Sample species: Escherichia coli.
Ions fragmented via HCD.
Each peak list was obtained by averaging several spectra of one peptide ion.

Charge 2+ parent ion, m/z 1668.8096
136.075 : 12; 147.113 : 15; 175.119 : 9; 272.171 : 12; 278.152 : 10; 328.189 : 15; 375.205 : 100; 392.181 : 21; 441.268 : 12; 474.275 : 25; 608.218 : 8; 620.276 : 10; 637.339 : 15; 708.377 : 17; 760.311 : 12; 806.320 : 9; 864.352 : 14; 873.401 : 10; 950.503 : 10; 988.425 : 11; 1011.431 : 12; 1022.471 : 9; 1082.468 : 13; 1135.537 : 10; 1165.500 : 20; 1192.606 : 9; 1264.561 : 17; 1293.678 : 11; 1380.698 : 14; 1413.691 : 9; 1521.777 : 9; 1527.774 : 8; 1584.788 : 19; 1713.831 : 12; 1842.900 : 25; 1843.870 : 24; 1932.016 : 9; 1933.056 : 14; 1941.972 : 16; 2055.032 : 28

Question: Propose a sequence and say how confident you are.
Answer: YLDIDEDFATVLVEEGFSTLEELAYVPMK
Confidence: 99%
Also possible: none

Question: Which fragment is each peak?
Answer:
136.075  imm Y
147.113  y1
278.152  y2
375.205  y3
392.181  b3
441.268  VLVE internal
474.275  y4
637.339  y5
708.377  y6
864.352  b7
950.503  y8
1011.431  b8
1082.468  b9
1165.500  b10-H2O
1192.606  y10
1264.561  b11-H2O
1293.678  y11
1380.698  y12
1527.774  y13
1584.788  y14
1713.831  y15
1842.900  y16
1941.972  y17
2055.032  y18

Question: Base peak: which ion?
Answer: Ion y3 is the peak at m/z 375.205: the last 3 residues (PMK), charge 1+.